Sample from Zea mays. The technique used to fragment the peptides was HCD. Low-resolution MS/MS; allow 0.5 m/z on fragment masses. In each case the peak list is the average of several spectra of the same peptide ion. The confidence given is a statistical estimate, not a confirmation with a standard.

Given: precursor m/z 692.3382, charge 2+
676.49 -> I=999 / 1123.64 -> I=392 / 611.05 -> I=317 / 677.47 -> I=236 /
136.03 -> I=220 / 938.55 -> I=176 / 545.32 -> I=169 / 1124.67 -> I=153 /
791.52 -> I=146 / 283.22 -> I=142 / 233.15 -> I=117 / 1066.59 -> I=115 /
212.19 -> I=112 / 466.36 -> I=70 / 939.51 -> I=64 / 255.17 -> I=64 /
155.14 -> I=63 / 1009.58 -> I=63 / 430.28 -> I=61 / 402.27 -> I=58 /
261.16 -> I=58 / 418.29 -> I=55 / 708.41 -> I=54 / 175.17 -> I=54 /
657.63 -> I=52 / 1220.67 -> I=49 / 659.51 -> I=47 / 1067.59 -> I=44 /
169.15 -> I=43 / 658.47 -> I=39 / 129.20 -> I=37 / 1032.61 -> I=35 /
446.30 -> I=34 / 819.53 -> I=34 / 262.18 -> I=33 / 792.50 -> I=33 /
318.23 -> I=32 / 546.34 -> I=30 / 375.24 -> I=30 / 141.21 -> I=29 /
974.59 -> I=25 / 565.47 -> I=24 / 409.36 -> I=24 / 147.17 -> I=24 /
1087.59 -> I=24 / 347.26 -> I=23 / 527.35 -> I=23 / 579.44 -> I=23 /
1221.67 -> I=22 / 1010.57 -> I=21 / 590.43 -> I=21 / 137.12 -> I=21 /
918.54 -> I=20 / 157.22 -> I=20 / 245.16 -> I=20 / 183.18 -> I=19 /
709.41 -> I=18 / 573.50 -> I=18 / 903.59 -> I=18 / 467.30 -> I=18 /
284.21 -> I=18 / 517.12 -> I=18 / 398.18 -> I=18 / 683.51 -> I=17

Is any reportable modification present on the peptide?
No reportable modification.

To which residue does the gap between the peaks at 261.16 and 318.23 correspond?
Gap of 57.07 observed, consistent with residue mass 57.02 for glycine (G).

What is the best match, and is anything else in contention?
YPGGAFDPLGFSR (confidence 0.99)

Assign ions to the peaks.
[(157.22, "y1-18"), (175.17, "y1"), (233.15, "a2"), (245.16, "y2-17"), (261.16, "b2"), (262.18, "y2"), (318.23, "b3"), (347.26, "a4"), (375.24, "b4"), (409.36, "y3"), (418.29, "a5"), (446.30, "b5"), (466.36, "y4"), (467.30, "y4 isotope"), (579.44, "y5"), (611.05, "y12^2+"), (659.51, "y6-17"), (676.49, "y6"), (677.47, "y6 isotope"), (708.41, "b7"), (709.41, "b7 isotope"), (791.52, "y7"), (792.50, "y7 isotope"), (918.54, "b9"), (938.55, "y8"), (939.51, "y8 isotope"), (1009.58, "y9"), (1010.57, "y9 isotope"), (1066.59, "y10"), (1067.59, "y10 isotope"), (1123.64, "y11"), (1124.67, "y11 isotope"), (1220.67, "y12"), (1221.67, "y12 isotope")]

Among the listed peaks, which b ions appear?
b2, b3, b4, b5, b7 and b9.

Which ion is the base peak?
The ion y6 gives the peak at m/z 676.49; it corresponds to the last 6 residues (PLGFSR), charge 1+.

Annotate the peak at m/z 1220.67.
At m/z 1220.67 the ion is y12, which denotes the last 12 residues (PGGAFDPLGFSR), charge 1+.